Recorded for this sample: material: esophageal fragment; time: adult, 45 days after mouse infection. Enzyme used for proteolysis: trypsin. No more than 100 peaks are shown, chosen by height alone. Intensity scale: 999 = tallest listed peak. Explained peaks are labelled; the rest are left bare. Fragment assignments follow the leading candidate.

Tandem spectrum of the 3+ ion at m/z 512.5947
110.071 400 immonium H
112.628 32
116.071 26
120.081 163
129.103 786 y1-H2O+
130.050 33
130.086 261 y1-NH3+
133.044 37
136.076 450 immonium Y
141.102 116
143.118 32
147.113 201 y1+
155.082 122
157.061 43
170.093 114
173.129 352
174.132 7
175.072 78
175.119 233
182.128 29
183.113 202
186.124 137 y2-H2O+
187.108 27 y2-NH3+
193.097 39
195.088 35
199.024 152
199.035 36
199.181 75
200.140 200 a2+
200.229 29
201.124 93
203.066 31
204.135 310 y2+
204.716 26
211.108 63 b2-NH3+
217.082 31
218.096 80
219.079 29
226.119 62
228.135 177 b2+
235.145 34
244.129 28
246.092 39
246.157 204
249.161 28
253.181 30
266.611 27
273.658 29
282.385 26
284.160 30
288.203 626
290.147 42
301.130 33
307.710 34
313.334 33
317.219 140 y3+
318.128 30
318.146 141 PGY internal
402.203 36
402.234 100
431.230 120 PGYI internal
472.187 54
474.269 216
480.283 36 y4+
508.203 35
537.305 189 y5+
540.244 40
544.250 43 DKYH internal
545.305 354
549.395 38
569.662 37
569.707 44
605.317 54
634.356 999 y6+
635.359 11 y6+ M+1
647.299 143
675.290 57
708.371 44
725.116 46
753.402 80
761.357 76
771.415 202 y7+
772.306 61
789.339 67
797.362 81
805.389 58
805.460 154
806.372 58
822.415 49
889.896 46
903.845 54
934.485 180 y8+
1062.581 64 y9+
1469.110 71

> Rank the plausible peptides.
INMDKYHPGYIGK
Match confidence: very high

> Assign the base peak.
Assignment for m/z 634.356: y6+, i.e. the last 6 residues (PGYIGK), charge 1+.